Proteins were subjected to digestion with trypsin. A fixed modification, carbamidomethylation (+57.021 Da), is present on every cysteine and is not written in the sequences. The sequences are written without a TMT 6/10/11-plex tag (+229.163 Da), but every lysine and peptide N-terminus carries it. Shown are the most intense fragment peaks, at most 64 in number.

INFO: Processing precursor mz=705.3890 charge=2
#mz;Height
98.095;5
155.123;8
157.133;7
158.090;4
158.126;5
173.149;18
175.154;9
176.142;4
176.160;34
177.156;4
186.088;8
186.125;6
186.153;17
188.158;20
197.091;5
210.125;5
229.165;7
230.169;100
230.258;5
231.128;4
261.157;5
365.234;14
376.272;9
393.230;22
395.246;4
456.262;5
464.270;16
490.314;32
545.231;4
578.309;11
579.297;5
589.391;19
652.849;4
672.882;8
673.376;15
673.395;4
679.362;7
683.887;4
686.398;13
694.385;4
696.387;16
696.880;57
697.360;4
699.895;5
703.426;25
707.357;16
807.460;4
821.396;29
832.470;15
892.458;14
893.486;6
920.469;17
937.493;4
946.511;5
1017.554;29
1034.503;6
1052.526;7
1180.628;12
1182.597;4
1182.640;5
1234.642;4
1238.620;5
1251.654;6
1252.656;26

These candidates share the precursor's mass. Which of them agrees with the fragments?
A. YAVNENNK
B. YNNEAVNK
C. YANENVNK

Option C: YANENVNK. Totals of matched b and y ions: 8 for A, 8 for B and 14 for C.

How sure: 99%
What each peak is:
  158.090 int(AN-28)
  186.088 int(AN)
  230.169 cleaved tag
  365.234 a_1
  376.272 y_1
  393.230 b_1
  464.270 b_2
  490.314 y_2
  578.309 b_3
  589.391 y_3
  679.362 a_4
  686.398 y_4-17
  696.387 parent-18(2+)
  696.880 parent-17(2+)
  703.426 y_4
  707.357 b_4
  821.396 b_5
  832.470 y_5
  920.469 b_6
  946.511 y_6
  1017.554 y_7
  1034.503 b_7